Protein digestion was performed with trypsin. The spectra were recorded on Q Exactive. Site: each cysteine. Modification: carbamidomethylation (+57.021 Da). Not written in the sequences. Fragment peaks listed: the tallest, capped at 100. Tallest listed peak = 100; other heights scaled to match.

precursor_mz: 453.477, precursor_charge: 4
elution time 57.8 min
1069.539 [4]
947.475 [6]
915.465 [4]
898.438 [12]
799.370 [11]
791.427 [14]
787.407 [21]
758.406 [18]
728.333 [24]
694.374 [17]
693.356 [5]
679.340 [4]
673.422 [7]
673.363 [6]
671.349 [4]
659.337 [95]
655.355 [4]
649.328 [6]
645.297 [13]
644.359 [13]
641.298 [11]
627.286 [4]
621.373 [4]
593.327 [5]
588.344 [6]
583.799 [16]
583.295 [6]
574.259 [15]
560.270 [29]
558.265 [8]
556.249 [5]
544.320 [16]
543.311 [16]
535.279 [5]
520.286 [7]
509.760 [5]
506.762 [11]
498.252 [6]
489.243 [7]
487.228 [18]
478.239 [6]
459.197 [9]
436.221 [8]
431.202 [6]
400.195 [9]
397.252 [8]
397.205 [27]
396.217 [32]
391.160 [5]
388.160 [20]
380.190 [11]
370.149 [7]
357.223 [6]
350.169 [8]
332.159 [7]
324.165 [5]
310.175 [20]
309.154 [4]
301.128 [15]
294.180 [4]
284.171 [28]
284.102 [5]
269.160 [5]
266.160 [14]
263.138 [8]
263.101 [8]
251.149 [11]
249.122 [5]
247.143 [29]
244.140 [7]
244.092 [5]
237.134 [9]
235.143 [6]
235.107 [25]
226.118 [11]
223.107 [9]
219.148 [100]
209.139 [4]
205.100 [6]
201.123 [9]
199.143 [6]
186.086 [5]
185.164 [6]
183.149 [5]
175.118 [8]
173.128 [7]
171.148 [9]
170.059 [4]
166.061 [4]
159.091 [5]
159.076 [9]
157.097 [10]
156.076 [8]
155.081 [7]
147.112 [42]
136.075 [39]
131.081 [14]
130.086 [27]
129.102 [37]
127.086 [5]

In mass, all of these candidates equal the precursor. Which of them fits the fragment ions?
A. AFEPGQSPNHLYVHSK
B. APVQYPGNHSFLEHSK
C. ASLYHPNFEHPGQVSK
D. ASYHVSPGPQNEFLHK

Pick D, ASYHVSPGPQNEFLHK. Ion types: b and y; matched: 1 for A, 2 for B, 2 for C and 16 for D.

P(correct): 99%
Peaks accounted for: 129.102 = y1-H2O, 130.086 = y1-NH3, 131.081 = a2, 136.075 = immonium Y, 147.112 = y1, 159.076 = b2, 263.138 = y6^3+, 266.160 = y2-H2O, 284.171 = y2, 324.165 = int HVS, 370.149 = int SYH-H2O, 380.190 = int PGPQ, 388.160 = int SYH, 391.160 = int NEF, 397.252 = y3, 400.195 = int YHV, 431.202 = a4, 459.197 = b4, 487.228 = int SYHV, 498.252 = y8-NH3^2+, 506.762 = y8^2+, 544.320 = y4, 558.265 = b5, 583.799 = y10^2+, 627.286 = b6-H2O, 645.297 = b6, 655.355 = y5-H2O, 673.363 = y5, 787.407 = y6, 799.370 = b8, 898.438 = y7-NH3, 915.465 = y7, 1069.539 = y9